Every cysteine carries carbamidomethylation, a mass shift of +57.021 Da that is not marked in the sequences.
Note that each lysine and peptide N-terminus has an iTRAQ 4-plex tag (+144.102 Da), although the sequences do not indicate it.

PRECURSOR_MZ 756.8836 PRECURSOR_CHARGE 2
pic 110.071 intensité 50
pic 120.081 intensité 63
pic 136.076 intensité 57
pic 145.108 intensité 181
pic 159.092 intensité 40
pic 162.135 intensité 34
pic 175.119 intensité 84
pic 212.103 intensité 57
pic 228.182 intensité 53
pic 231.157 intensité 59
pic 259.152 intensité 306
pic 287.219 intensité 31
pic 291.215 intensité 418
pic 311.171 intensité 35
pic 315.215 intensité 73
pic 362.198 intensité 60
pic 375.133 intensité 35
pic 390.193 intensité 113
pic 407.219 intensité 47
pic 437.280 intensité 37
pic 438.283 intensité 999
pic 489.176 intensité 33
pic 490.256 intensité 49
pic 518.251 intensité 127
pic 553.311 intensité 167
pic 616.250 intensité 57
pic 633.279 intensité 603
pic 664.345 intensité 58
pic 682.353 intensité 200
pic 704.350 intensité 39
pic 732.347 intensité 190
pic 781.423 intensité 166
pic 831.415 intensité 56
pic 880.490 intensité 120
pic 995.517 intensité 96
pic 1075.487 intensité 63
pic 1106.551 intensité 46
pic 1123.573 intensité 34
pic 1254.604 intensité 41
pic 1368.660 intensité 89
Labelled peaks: y(1) +K 291.215, y(2) +F 438.283, y(3) +D 553.311, y(4) +E 682.353, y(5) +V 781.423, y(6) +V 880.490, y(7) +D 995.517, y(8) +Q 1123.573, b(1) +N 259.152, b(2) +M 390.193, b(3) +Q 518.251, b(4) +D 633.279, b(5) +V 732.347, b(6) +V 831.415, b(8) +ED 1075.487, y(4)-H2O 664.345, y(8)-NH3 1106.551, b(4)-NH3 616.250, a(1) 231.157, a(2) 362.198, a(3) 490.256, a(5) 704.350, int. MQD 375.133, immonium F 120.081, intact tag 145.108
Possible sequences:
1. NMQDVVEDFK	almost certain, 99%
Mods: only the fixed ones
Theoretical neutral mass: 1511.7534 Da
Share of listed intensity explained: 85%
Bonds covered: 9 of 9
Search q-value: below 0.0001
Protein's organism: Mus musculus
Neutral mass: 1511.753 Da
Order not fixed by the main ion series: none

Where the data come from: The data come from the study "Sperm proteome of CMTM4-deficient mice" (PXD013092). Species: Mus musculus. Experimental condition: material: sperm; itraq mix: Cmtm4 knockout and wild type. Protease used: trypsin. What were the spectra measured on? Q Exactive.